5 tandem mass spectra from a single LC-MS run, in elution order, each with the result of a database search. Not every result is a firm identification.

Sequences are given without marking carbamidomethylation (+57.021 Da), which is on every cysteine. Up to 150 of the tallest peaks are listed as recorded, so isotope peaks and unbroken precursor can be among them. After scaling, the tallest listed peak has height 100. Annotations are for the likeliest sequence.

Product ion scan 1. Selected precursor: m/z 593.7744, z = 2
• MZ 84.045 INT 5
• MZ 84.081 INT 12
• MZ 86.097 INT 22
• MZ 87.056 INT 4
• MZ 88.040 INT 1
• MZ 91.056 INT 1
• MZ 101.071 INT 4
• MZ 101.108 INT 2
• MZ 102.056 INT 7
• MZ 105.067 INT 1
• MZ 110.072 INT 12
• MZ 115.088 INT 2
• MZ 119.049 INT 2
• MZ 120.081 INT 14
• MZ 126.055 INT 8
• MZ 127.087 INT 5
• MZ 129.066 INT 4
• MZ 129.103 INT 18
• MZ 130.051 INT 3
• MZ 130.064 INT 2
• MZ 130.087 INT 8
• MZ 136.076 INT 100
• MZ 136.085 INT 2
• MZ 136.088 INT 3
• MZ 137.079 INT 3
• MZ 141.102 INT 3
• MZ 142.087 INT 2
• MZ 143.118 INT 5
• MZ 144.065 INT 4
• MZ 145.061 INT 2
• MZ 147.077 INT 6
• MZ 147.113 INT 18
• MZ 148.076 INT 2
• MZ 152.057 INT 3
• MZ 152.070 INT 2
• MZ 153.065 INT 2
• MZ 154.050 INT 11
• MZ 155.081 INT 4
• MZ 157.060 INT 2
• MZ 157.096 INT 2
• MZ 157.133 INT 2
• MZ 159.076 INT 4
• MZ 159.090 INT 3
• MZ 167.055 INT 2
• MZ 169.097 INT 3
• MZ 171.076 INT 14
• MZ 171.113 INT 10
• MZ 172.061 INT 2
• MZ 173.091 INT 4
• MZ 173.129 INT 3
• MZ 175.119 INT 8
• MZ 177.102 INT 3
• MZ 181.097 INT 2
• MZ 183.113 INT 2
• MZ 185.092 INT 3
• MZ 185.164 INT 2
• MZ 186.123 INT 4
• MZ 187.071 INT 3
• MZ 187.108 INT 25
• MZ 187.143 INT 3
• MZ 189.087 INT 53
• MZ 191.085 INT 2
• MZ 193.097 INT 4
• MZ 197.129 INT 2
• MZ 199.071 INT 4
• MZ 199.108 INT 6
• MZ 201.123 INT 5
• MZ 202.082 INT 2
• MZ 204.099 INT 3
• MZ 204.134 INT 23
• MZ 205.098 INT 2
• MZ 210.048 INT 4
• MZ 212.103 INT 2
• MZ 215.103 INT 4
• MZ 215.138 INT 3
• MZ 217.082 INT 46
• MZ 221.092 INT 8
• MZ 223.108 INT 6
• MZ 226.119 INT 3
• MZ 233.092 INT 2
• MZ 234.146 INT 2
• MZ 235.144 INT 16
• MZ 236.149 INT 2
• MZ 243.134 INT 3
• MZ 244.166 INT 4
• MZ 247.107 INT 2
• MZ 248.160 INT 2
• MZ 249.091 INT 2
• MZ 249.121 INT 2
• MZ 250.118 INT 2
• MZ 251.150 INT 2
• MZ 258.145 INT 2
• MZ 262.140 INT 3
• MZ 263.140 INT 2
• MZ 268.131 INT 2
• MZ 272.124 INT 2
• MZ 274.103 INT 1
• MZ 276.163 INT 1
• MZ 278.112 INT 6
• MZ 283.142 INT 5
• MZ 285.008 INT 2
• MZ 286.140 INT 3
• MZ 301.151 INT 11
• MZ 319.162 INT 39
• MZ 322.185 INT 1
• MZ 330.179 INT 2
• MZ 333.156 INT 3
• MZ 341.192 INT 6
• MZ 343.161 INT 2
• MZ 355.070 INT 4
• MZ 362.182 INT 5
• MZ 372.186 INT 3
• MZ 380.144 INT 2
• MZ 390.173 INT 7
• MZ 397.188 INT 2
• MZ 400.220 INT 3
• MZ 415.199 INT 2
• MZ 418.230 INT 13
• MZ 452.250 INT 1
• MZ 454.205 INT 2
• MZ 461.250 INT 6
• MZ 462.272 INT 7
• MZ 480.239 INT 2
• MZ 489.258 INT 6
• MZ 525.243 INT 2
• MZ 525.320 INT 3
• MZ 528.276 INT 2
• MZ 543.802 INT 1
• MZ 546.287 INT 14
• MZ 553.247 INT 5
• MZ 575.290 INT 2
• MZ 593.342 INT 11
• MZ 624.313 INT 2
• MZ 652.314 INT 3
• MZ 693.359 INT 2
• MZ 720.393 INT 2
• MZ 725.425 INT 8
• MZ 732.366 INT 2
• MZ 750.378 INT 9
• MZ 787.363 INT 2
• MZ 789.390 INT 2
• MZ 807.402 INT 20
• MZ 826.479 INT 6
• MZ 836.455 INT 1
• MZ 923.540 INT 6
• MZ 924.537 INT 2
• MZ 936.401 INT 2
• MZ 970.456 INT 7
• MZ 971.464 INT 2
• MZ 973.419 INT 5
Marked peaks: 147.113 y1 +K | 204.134 y2 +G | 319.162 y3 +N(+0.98) | 418.230 y4 +V | 546.287 y6 +GA | 693.359 y7 +F | 750.378 y8 +G | 807.402 y9 +G | 970.456 y10 +Y | 217.082 b2 +SE | 380.144 b3 +Y | 129.103 y1-H2O | 130.087 y1-NH3 | 186.123 y2-H2O | 187.108 y2-NH3 | 301.151 y3-H2O | 400.220 y4-H2O | 199.071 b2-H2O | 189.087 a2 | 101.071 internal GA-CO | 129.066 internal GA | 143.118 internal AV-CO | 171.113 internal AV | 177.102 internal GF-CO | 193.097 internal YG-CO | 205.098 internal GF | 215.103 internal VN(+0.98) | 221.092 internal YG | 272.124 internal VN(+0.98)G | 278.112 internal YGG | 286.140 internal AVN(+0.98) | 333.156 internal GFGA | 343.161 internal GAVN(+0.98) | 84.045 imm E-H2O | 84.081 imm K-NH3 | 101.108 imm K | 102.056 imm E | 120.081 imm F | 136.076 imm Y | 137.079 imm Y+i | 971.464 y10+i
Interpretation: SEYGGFGAVN(+0.98)GK
Reliability: 99%
Alternative assignments: none
Explained intensity: 57%

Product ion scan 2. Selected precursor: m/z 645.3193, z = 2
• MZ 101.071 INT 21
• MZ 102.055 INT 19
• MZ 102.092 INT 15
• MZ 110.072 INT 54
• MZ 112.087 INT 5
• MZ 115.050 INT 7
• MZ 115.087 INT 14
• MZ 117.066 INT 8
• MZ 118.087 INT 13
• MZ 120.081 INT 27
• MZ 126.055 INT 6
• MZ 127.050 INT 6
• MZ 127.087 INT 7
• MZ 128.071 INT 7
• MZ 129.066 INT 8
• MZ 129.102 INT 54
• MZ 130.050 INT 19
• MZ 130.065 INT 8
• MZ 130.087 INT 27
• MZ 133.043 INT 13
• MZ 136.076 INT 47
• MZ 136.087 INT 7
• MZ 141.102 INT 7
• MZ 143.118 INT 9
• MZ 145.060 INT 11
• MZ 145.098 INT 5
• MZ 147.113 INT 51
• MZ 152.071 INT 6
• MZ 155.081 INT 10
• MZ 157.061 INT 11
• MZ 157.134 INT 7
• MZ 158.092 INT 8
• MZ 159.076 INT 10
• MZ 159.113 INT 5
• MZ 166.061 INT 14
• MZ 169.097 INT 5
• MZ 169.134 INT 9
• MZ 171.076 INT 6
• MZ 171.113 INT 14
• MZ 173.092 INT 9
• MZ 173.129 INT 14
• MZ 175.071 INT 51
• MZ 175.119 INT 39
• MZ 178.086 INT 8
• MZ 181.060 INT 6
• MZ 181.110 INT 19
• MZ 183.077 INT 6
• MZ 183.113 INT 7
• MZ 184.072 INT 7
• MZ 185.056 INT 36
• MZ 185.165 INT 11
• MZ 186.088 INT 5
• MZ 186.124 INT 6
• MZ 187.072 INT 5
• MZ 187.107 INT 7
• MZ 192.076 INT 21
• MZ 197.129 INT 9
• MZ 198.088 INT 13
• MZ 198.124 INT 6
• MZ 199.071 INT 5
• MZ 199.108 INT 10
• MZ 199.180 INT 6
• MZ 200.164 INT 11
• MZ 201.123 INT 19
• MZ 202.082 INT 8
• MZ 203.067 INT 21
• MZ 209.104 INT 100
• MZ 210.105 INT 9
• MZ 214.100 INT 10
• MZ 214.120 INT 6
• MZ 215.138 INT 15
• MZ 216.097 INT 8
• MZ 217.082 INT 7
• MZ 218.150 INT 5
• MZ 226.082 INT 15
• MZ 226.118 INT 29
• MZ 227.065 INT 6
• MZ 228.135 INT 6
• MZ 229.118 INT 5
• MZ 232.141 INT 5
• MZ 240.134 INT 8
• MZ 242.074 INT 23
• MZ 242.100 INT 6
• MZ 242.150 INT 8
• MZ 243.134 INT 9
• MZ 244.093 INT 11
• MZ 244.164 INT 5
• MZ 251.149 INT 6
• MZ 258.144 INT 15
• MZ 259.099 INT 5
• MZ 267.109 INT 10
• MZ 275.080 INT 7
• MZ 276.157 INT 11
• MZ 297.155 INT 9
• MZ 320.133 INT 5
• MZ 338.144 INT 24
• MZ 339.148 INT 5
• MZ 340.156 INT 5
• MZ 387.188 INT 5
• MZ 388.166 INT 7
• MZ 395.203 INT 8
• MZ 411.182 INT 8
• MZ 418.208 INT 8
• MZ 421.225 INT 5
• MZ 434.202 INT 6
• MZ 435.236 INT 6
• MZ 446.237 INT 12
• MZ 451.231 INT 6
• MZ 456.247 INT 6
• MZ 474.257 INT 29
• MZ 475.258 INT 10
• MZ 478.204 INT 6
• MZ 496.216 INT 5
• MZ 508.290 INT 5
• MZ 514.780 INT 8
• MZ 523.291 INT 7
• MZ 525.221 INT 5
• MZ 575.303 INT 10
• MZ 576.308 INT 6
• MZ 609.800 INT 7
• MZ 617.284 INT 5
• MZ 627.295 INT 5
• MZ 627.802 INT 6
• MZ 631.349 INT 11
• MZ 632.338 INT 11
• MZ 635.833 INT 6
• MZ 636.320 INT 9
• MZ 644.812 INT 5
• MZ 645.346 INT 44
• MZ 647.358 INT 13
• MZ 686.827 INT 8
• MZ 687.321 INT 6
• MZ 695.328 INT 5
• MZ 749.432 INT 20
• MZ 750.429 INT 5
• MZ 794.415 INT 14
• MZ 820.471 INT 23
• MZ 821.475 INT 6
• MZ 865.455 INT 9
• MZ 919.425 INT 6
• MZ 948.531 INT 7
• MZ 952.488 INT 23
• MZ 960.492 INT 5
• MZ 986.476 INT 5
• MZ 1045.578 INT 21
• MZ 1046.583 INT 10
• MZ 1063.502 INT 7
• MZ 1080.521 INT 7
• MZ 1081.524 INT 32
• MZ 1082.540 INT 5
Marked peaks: 175.119 y1 +R | 435.236 y3 +PY | 647.358 y5 +P(+15.99)V | 794.415 y6 +F | 865.455 y7 +A | 952.488 y8 +S | 1081.524 y9 +E | 609.800 y10²⁺ +H | 209.104 b2 +AH | 338.144 b3 +E | 496.216 b5 +SA | 158.092 y1-NH3 | 418.208 y3-NH3 | 1063.502 y9-H2O | 320.133 b3-H2O | 478.204 b5-H2O | 181.110 a2 | 636.320 parent-H2O²⁺ | 102.055 imm E | 110.072 imm H | 112.087 imm R-NH3 | 120.081 imm F | 136.076 imm Y | 210.105 b2+i | 339.148 b3+i
Interpretation: AHESAFP(+15.99)VPYR
Reliability: 60%
Alternative assignments: AHESAFPVP(+15.99)YR (10%)
The doubt is over which residue is modified.

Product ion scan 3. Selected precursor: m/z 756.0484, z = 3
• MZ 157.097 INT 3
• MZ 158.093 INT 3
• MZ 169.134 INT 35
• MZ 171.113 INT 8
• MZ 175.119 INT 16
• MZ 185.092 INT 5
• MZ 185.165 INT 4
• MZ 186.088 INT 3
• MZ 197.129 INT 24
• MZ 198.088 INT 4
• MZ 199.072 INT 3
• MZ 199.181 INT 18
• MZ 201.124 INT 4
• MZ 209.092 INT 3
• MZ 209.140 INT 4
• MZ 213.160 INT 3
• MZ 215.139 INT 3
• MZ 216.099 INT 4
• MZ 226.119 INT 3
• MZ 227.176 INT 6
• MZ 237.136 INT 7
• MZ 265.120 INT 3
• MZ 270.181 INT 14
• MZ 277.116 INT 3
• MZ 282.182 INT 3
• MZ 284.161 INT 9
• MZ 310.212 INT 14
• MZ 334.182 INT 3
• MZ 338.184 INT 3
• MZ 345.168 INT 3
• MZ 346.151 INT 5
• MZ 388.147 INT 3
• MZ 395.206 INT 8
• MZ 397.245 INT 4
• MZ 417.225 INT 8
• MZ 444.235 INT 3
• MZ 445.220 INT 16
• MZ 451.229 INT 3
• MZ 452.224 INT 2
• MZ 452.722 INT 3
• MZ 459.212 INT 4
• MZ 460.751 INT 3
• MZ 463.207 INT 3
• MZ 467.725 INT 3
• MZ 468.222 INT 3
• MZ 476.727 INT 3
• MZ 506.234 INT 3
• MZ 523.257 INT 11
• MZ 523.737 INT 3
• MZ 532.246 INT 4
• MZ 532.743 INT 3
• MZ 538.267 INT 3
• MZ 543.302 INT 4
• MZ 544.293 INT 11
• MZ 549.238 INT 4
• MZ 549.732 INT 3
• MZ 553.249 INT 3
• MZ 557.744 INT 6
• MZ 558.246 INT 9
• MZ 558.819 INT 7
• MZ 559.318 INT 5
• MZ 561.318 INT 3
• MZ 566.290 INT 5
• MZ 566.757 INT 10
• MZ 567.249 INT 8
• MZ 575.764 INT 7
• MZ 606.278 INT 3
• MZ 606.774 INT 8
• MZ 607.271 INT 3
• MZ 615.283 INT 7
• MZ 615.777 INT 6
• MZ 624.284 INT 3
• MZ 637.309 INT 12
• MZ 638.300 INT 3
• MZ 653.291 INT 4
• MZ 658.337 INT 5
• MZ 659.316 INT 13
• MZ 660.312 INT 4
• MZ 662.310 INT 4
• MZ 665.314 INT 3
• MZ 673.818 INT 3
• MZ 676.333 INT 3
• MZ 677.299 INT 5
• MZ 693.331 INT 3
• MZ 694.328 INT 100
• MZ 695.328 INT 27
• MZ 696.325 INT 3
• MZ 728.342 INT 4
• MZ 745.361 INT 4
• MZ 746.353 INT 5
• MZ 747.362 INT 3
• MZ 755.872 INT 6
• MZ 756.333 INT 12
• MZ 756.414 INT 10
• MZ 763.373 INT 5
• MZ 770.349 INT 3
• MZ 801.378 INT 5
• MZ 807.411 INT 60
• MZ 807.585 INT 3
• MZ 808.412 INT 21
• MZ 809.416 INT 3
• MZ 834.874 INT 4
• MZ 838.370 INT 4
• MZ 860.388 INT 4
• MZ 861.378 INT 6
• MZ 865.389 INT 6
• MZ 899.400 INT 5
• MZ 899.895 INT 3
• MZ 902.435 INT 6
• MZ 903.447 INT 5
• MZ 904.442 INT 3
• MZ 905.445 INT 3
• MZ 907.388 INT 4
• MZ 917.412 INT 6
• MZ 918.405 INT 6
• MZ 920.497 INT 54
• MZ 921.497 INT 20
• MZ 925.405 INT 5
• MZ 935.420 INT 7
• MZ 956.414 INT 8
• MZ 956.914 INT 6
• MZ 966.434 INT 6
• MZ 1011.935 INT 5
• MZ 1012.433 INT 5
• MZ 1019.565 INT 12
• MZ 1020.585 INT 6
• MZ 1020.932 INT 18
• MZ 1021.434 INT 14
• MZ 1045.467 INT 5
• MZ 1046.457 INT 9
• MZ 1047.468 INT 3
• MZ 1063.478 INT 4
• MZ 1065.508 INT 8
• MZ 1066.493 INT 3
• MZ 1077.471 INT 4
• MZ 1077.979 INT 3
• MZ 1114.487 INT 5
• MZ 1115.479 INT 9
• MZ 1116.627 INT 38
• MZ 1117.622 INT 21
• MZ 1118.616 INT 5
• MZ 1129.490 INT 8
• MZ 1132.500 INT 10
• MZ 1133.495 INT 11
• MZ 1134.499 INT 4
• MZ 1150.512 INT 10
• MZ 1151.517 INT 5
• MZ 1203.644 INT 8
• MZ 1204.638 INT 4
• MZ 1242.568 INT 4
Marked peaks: 175.119 y1 +R | 338.184 y2 +Y | 395.206 y3 +G | 523.257 y4 +Q | 637.309 y5 +N | 694.328 y6 +G | 807.411 y7 +I | 920.497 y8 +L | 460.751 y8²⁺ | 1019.565 y9 +V | 1116.627 y10 +P | 558.819 y10²⁺ | 1203.644 y11 +S | 226.119 b2 +QP | 561.318 b5 +HVV | 676.333 b6 +D | 763.373 b7 +S | 935.420 b9 +N(+0.98)G | 1063.478 b10 +Q | 532.246 b10²⁺ | 1150.512 b11 +S | 575.764 b11²⁺ | 624.284 b12²⁺ +P | 673.818 b13²⁺ +V | 158.093 y1-NH3 | 506.234 y4-NH3 | 677.299 y6-NH3 | 209.092 b2-NH3 | 345.168 b3-H2O | 346.151 b3-NH3 | 444.235 b4-H2O | 445.220 b4-NH3 | 543.302 b5-H2O | 544.293 b5-NH3 | 658.337 b6-H2O | 659.316 b6-NH3 | 745.361 b7-H2O | 746.353 b7-NH3 | 860.388 b8-H2O | 861.378 b8-NH3 | 917.412 b9-H2O | 918.405 b9-NH3 | 459.212 b9-H2O²⁺ | 1045.467 b10-H2O | 1046.457 b10-NH3 | 523.737 b10-NH3²⁺ | 1132.500 b11-H2O | 1133.495 b11-NH3 | 566.757 b11-H2O²⁺ | 567.249 b11-NH3²⁺ | 615.283 b12-H2O²⁺ | 615.777 b12-NH3²⁺ | 665.314 b13-NH3²⁺ | 157.097 internal SP-CO | 169.134 internal PV-CO | 171.113 internal IG | 185.092 internal SP | 185.165 internal VL-CO | 186.088 internal GQ | 197.129 internal PV | 198.088 internal QS-H2O | 199.181 internal LI-CO | 209.140 internal HV-CO | 213.160 internal VL | 216.099 internal QS | 227.176 internal LI | 237.136 internal HV | 284.161 internal SPV | 310.212 internal PVL | 388.147 internal SN(+0.98)GQ | 397.245 internal SPVL | 451.229 internal HVVD | 532.743 b10²⁺+i | 559.318 y10²⁺+i | 695.328 y6+i | 696.325 y6+2i | 747.362 b7-NH3+i | 808.412 y7+i | 809.416 y7+2i | 921.497 y8+i | 1047.468 b10-NH3+i | 1117.622 y10+i | 1118.616 y10+2i | 1134.499 b11-NH3+i | 1151.517 b11+i | 1204.638 y11+i
Interpretation: QPHVVDSN(+0.98)GQSPVLIGNQGYR
Reliability: 98%
Alternative assignments: none
Explained intensity: 72%

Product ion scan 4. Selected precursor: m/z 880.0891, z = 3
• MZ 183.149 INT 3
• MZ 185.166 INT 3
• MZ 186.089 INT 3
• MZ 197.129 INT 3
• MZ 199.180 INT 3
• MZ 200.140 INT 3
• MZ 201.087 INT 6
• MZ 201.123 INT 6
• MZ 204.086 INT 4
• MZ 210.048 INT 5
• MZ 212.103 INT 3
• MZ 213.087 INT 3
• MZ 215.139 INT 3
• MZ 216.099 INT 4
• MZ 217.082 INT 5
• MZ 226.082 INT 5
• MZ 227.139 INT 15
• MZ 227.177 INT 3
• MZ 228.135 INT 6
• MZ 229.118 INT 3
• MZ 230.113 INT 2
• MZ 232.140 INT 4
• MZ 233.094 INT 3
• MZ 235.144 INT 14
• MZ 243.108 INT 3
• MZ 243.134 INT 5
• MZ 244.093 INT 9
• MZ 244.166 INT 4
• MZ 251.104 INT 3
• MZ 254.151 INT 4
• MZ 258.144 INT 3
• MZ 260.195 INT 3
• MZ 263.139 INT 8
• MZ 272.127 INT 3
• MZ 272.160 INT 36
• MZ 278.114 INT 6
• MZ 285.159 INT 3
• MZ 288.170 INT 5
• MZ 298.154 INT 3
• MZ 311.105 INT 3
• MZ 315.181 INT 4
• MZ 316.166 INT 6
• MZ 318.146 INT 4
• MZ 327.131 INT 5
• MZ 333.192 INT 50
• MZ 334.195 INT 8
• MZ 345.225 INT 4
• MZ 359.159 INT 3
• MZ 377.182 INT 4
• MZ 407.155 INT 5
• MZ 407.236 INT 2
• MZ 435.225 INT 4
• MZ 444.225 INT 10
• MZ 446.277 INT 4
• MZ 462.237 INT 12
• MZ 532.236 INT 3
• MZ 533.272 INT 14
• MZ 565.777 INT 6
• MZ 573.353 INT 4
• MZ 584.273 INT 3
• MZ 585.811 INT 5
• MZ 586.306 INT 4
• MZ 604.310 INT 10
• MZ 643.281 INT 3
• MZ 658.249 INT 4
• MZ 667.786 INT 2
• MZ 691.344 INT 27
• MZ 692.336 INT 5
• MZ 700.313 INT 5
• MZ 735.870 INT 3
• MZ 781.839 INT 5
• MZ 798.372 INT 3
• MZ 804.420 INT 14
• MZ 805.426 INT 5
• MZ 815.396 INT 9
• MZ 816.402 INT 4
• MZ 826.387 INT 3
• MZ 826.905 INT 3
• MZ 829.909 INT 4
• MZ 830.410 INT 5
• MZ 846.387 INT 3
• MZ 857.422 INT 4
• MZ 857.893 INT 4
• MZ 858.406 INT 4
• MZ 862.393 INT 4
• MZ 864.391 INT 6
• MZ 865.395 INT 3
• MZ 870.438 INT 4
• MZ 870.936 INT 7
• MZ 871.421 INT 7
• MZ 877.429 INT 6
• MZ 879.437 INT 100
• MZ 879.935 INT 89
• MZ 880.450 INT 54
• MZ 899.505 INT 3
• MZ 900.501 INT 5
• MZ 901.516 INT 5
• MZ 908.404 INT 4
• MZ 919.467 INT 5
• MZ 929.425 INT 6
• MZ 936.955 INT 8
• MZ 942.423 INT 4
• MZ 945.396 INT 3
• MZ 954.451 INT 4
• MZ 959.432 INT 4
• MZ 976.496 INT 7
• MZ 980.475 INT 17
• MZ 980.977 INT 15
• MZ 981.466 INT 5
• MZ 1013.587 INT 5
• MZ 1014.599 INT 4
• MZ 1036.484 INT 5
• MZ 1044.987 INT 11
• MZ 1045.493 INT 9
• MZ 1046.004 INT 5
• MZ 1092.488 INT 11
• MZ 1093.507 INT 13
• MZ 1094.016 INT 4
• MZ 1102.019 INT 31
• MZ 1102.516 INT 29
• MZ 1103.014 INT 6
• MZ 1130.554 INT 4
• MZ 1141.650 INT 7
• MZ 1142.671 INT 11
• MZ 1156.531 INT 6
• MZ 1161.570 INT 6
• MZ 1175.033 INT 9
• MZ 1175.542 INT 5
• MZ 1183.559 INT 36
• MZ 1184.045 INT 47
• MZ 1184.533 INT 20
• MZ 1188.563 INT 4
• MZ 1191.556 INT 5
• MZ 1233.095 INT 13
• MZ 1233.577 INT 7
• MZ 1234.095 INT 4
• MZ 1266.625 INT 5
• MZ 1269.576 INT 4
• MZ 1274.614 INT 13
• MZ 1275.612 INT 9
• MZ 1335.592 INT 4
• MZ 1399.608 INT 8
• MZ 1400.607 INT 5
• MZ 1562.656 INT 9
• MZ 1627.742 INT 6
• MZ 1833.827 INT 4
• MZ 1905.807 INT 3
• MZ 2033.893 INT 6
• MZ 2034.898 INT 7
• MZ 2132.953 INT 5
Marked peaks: 333.192 y2 +WK | 462.237 y3 +E | 533.272 y4 +A | 604.310 y5 +A | 691.344 y6 +S | 804.420 y7 +I | 919.467 y8 +D | 1130.554 y10 +PN | 565.777 y10²⁺ | 1274.614 y12 +SG | 829.909 y15²⁺ +RLD | 936.955 y17²⁺ +DV | 980.475 y18²⁺ +S | 1044.987 y19²⁺ +E | 1102.019 y20²⁺ +N | 1183.559 y21²⁺ +Y | 1233.095 y22²⁺ +V | 272.160 b3 +TAV | 435.225 b4 +Y | 1833.827 b17 | 315.181 y2-H2O | 316.166 y2-NH3 | 444.225 y3-H2O | 870.438 y16-H2O²⁺ | 870.936 y16-NH3²⁺ | 1036.484 y19-NH3²⁺ | 1093.507 y20-NH3²⁺ | 1175.033 y21-NH3²⁺ | 254.151 b3-H2O | 532.236 b5-NH3 | 908.404 b17-H2O²⁺ | 244.166 a3 | 201.087 internal AE | 201.123 internal IS | 212.103 internal PN | 216.099 internal NE-CO | 217.082 internal ES | 226.082 internal NE-H2O | 229.118 internal LD | 230.113 internal SAA | 235.144 internal VY-CO | 244.093 internal NE | 263.139 internal VY | 272.127 internal AAE | 278.114 internal YN | 327.131 internal PND | 359.159 internal SAAE | 377.182 internal VYN | 407.155 internal YNE | 334.195 y2+i | 805.426 y7+i | 830.410 y15²⁺+i | 980.977 y18²⁺+i | 1045.493 y19²⁺+i | 1046.004 y19²⁺+2i | 1094.016 y20-NH3²⁺+i | 1102.516 y20²⁺+i | 1103.014 y20²⁺+2i | 1175.542 y21-NH3²⁺+i | 1275.612 y12+i
Interpretation: TAVYNESDVRLDSGPNDISAAEWK at M+1
Reliability: 99%
Alternative assignments: none
Explained intensity: 45%

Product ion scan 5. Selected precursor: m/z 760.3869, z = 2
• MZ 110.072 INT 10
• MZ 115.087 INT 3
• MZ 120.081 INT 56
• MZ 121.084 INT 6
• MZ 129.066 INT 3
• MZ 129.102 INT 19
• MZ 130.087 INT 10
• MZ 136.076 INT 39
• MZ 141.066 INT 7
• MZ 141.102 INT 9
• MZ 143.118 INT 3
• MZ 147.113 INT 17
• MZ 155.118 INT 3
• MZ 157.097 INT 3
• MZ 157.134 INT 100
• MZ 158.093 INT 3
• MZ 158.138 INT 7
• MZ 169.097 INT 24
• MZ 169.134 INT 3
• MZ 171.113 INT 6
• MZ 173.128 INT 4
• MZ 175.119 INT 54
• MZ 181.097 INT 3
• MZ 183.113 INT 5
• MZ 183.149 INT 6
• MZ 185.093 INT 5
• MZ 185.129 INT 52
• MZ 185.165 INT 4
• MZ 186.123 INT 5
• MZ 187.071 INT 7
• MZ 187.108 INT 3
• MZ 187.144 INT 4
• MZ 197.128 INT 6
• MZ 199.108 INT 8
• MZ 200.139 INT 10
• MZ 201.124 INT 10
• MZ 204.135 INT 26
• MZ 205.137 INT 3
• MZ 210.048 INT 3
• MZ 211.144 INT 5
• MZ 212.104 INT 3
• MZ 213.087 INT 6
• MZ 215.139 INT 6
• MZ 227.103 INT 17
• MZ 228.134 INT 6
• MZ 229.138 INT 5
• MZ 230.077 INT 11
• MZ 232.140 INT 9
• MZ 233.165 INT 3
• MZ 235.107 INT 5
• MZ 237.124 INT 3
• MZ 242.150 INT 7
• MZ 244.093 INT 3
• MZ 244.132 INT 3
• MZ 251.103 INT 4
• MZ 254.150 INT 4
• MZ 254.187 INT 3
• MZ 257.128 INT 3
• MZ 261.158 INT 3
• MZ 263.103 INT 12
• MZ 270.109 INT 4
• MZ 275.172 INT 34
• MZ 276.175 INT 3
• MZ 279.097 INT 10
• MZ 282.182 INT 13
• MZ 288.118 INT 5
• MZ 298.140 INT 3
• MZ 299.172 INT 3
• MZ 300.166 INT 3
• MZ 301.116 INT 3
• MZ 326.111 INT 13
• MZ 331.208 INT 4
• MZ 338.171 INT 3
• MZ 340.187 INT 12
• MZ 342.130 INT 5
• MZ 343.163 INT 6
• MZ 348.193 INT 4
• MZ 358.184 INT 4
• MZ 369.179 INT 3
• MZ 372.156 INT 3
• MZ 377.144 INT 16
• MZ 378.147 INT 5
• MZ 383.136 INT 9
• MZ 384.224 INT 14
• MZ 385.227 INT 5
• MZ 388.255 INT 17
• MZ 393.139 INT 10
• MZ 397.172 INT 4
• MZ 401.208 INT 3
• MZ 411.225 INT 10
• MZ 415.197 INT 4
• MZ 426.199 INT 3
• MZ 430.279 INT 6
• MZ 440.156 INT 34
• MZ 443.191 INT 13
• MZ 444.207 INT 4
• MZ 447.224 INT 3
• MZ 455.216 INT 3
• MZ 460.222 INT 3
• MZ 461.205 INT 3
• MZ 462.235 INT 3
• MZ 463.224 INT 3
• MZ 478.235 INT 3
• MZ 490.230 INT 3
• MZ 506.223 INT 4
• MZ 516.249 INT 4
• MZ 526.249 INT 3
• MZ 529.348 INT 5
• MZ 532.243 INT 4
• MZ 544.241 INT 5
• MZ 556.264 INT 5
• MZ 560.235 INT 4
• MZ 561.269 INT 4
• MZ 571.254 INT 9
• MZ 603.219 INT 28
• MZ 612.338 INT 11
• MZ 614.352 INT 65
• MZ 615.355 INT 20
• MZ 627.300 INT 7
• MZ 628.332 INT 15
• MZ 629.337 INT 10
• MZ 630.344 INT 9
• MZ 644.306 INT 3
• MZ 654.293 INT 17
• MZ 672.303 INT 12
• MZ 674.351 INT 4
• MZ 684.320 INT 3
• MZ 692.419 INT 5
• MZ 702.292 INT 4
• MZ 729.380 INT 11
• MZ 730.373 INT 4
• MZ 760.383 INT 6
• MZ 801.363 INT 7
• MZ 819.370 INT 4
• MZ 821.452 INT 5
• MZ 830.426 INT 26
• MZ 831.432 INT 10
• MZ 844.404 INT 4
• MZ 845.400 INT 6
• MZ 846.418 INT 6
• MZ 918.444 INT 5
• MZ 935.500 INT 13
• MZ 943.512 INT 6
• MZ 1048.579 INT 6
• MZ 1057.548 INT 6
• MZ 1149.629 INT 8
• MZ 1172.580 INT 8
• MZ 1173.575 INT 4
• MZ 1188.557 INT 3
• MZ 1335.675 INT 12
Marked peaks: none made
Interpretation: no peptide assigned

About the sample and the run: Species listed for the study: Caenorhabditis elegans and Homo sapiens. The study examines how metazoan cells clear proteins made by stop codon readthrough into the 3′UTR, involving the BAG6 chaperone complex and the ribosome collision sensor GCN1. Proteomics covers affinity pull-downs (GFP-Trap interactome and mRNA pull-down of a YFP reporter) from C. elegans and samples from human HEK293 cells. Enzymatic digestion was performed using trypsin. These are HCD spectra acquired on Q Exactive HF.